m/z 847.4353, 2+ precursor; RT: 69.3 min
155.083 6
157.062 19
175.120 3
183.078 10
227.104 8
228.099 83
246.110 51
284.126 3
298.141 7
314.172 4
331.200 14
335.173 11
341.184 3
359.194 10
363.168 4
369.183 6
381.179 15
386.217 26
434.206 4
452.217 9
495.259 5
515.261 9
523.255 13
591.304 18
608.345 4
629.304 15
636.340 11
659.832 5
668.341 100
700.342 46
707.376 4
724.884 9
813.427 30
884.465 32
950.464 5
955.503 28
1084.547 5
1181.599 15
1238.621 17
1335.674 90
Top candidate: SSALPGPEAAIANEPNR
Reliability: 99%
Calculated monoisotopic mass: 1692.8431 Da
Precursor error: +7.6 ppm
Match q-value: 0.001
Cleavage: one end was not made by the enzyme
Marked peaks:
155.083	int. PG
157.062	b2-H2O
175.120	y1
227.104	int. PE
228.099	b3-H2O
246.110	b3
284.126	int. GPE
298.141	int. PEA
331.200	a4
341.184	b4-H2O
359.194	b4
369.183	int. PEAA
381.179	int. PGPE
386.217	y3
452.217	int. PGPEA
495.259	b6-H2O
515.261	y4
523.255	int. PGPEAA
591.304	y11++
629.304	y5
659.832	y13-NH3++
668.341	y13++
700.342	y6
724.884	y14++
813.427	y7
884.465	y8
955.503	y9
1084.547	y10
1181.599	y11
1238.621	y12
1335.674	y13

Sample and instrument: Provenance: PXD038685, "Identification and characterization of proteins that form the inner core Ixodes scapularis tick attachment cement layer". The study's record names Ixodes scapularis and Oryctolagus cuniculus. The study identifies proteins forming the inner core layer of Ixodes scapularis attachment cement, aiming to find targets whose disruption would prevent tick feeding. Cement was isolated by laser-capture microdissection from cryosections of rabbit skin biopsies at sites where adult female ticks had been attached for 6 h or 24 h, and proteins were identified by LC-MS/MS, with unfed tick mouthparts used for comparison. The sample: extract: urea protein extract, trypsin digest. enzyme=trypsin. Instrument: Q Exactive HF.